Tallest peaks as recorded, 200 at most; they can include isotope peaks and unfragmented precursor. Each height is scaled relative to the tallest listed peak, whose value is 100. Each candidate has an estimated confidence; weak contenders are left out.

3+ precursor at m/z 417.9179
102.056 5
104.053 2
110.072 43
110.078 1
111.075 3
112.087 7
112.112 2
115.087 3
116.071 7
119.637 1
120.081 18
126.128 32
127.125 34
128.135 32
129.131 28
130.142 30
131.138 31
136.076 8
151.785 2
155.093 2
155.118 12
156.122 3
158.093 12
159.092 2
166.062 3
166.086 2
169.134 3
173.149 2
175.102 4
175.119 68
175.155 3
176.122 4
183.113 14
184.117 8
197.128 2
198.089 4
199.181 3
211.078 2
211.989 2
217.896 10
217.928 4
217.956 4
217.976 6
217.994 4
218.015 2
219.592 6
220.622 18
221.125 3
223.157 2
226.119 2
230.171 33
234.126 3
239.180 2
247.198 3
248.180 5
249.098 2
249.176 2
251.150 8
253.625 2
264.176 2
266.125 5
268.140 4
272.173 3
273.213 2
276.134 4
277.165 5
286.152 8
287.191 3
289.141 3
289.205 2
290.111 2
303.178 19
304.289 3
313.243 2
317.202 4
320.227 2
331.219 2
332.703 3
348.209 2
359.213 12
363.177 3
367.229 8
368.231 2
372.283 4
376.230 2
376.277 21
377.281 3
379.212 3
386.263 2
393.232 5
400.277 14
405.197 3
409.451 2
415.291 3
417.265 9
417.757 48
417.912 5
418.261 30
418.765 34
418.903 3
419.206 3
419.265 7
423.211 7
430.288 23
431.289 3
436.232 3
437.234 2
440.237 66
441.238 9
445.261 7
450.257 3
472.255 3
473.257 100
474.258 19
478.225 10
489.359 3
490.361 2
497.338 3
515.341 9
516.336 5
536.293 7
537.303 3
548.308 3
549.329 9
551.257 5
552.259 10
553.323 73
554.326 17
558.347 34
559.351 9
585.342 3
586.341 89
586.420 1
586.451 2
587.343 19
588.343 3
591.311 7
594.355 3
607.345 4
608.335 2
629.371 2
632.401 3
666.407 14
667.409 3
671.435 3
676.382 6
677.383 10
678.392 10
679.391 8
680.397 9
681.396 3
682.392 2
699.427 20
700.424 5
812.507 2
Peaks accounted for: y1 +R at 175.119, y2 +Q at 303.178, y3 +H at 440.237, y3++ at 220.622, y4 +I at 553.323, y4++ at 277.165, y5 +I at 666.407, b1 +[+229.1629]-E at 359.213, b2 +N at 473.257, b3 +L at 586.341, b4 +I at 699.427, b5 +I at 812.507, y1-NH3 at 158.093, y2-NH3 at 286.152, y3-NH3 at 423.211, y4-NH3 at 536.293, a1 at 331.219, a2 at 445.261, a3 at 558.347, a4 at 671.435, int IH-CO at 223.157, int IH at 251.150, int HQ at 266.125, int IHQ at 379.212, immonium E at 102.056, immonium H at 110.072, immonium R-NH3 at 112.087, cleaved tag at 230.171, reporter ion at 126.128, reporter ion at 127.125, reporter ion at 128.135, reporter ion at 129.131, reporter ion at 130.142, reporter ion at 131.138, immonium H M+1 at 111.075, y1 M+1 at 176.122, y3++ M+1 at 221.125, y3 M+1 at 441.238, b2 M+1 at 474.258, y4 M+1 at 554.326, a3 M+1 at 559.351, b3 M+1 at 587.343, b3 M+2 at 588.343, y5 M+1 at 667.409, b4 M+1 at 700.424
Proposed peptides: {"[+229.1629]-ENLIIHQR": "99%"}
Modified residues: a TMT 6/10/11-plex tag on the N-terminus; Chemical formula: C52[13C]4H95N16[15N]O15; Protein match: Zinc finger protein 260 (Znf260, Q62981); Protein positions: 200-207; Organism: Rattus norvegicus; Stretches of unproven order: none

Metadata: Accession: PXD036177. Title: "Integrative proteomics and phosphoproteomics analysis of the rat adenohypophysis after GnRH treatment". In terms of species, the sample is from Rattus norvegicus. For digestion, trypsin was used. Peptides were fragmented with HCD and the spectra were recorded on Q Exactive HF.